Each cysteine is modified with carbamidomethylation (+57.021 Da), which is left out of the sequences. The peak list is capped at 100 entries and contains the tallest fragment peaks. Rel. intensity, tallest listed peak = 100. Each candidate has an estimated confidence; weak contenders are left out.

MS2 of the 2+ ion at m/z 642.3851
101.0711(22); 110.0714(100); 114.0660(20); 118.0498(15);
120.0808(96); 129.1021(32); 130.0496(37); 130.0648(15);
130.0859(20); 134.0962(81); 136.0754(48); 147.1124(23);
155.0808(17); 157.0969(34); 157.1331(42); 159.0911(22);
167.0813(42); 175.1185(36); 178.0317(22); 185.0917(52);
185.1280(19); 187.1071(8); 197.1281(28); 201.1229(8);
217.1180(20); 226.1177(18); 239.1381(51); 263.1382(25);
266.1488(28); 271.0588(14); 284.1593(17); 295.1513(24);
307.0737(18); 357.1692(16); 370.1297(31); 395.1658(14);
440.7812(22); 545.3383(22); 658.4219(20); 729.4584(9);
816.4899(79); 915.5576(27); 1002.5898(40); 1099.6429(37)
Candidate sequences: {"ALPSVSALVSALR": "99%"}
Molecular formula: C57H102N16O17; Monoisotopic mass: 1282.7609 Da; Explained intensity: 27%; Bond coverage: 8 of 12; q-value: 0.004; Protein: Afamin (Afm, P36953); Observed mass: 1282.756 Da
What each peak is: 175.1185 is y1 +R | 545.3383 is y5 | 658.4219 is y6 +L | 729.4584 is y7 +A | 816.4899 is y8 +S | 915.5576 is y9 +V | 1002.5898 is y10 +S | 1099.6429 is y11 +P | 185.1280 is b2 +AL | 157.1331 is a2 | 266.1488 is internal PSV-H2O | 284.1593 is internal PSV

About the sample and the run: The sample was sourced from Rattus norvegicus. Sample details: method: nanoLC-MS/MS, data-dependent acquisition, label-free. Cleavage enzyme: trypsin.